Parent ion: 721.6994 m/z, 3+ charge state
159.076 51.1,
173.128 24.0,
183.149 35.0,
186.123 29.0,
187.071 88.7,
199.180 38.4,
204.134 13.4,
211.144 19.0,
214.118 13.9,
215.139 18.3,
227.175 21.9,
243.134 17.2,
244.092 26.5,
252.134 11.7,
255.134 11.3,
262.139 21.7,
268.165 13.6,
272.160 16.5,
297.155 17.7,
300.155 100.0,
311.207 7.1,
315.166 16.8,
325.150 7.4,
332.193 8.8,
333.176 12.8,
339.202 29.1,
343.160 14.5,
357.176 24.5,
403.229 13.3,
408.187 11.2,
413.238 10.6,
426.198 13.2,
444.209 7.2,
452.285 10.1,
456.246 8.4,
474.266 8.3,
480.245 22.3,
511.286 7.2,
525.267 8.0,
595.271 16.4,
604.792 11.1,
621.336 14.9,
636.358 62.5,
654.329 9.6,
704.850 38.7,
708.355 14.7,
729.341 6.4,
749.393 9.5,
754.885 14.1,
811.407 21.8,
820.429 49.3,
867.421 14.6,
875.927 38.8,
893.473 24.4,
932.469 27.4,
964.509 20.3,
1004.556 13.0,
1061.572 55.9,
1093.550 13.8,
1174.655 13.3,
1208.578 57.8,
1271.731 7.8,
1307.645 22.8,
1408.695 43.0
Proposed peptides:
* N[Deamidated]ALLENVTVAEDGKIDFADK, probability 95%
Modifications: deamidation on N1 | Monoisotopic mass: 2162.0743 Da | Mass error: +1.0 ppm | Observed mass: 2162.076 Da | Residues whose order the peaks leave open: N1-A2, N6-V7, A10-D12, G13-K14, D19-K20
Annotated peaks:
159.076 51.1 a2,
173.128 24.0 none,
183.149 35.0 none,
186.123 29.0 internal-GK,
187.071 88.7 b2,
199.180 38.4 internal-LL-CO,
204.134 13.4 none,
211.144 19.0 none,
214.118 13.9 internal-NV,
215.139 18.3 internal-LE-CO,
227.175 21.9 internal-LL,
243.134 17.2 internal-LE,
244.092 26.5 internal-EN,
252.134 11.7 none,
255.134 11.3 none,
262.139 21.7 y2,
268.165 13.6 none,
272.160 16.5 a3,
297.155 17.7 none,
300.155 100.0 b3,
311.207 7.1 none,
315.166 16.8 y3-H2O,
325.150 7.4 internal-ENV-H2O,
332.193 8.8 none,
333.176 12.8 y3,
339.202 29.1 none,
343.160 14.5 internal-ENV,
357.176 24.5 internal-LEN,
403.229 13.3 none,
408.187 11.2 none,
413.238 10.6 b4,
426.198 13.2 none,
444.209 7.2 internal-ENVT,
452.285 10.1 none,
456.246 8.4 internal-LENV,
474.266 8.3 none,
480.245 22.3 y4,
511.286 7.2 none,
525.267 8.0 none,
595.271 16.4 y5,
604.792 11.1 y11^2,
621.336 14.9 none,
636.358 62.5 none,
654.329 9.6 y12^2,
704.850 38.7 y13^2,
708.355 14.7 y6,
729.341 6.4 none,
749.393 9.5 none,
754.885 14.1 none,
811.407 21.8 y15^2,
820.429 49.3 none,
867.421 14.6 y16-NH3^2,
875.927 38.8 y16^2,
893.473 24.4 y8,
932.469 27.4 y17^2,
964.509 20.3 none,
1004.556 13.0 none,
1061.572 55.9 none,
1093.550 13.8 none,
1174.655 13.3 none,
1208.578 57.8 y11,
1271.731 7.8 none,
1307.645 22.8 y12,
1408.695 43.0 y13

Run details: For digestion, trypsin was used. Instrument for these spectra: Q Exactive HF.